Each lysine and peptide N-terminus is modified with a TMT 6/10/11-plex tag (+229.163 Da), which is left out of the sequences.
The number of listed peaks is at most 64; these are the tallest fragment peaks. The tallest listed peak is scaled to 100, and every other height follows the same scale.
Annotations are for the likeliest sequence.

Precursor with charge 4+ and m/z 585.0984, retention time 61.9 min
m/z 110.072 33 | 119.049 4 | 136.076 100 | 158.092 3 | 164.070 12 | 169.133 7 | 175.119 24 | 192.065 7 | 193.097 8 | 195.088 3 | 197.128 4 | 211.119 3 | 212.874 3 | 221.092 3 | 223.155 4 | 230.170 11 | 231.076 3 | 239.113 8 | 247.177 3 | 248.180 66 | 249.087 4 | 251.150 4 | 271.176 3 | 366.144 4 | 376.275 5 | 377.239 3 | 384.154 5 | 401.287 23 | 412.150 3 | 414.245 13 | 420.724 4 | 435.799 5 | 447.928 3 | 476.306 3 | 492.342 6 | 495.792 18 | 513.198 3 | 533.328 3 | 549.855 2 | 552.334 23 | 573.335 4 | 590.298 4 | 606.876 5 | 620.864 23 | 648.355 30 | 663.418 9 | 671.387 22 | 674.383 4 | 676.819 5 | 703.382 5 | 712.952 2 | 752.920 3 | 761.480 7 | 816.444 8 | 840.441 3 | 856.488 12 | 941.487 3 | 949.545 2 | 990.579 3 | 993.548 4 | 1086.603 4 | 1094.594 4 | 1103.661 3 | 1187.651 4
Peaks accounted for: immonium H (110.072), cleaved tag (230.170), y1 (376.275), b1 (377.239), y3²⁺ (435.799), b2 (476.306), y4²⁺ (492.342), b3 (533.328), y5²⁺ (549.855), y6²⁺ (606.876), b4 (648.355), y7²⁺ (663.418), y8²⁺ (712.952), y9²⁺ (761.480), b6 (816.444)
Assignment: FVGDPAPVLNDIHKK (99%)
Modified residues: only the fixed ones; Chemical formula: C100[13C]12H180N23[15N]3O27; Monoisotopic mass: 2336.3825 Da; Matched intensity: 21%; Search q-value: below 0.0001; From protein: Dystroglycan 1 (DAG1, A0A9L0RPA3); Location: 627-641; Taxon: Equus caballus; Measured neutral mass: 2336.364 Da

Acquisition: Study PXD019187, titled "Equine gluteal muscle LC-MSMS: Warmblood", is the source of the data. The origin of the sample is Equus caballus. Sample details: strain: Warmblood; material: gluteus medius muscle; mixed groups: myofibrillar myopathy and control horses in one TMT10 set; extract: RIPA buffer protein extract, tryptic peptides. Enzyme: trypsin. Mass spectrometer used: Q Exactive HF.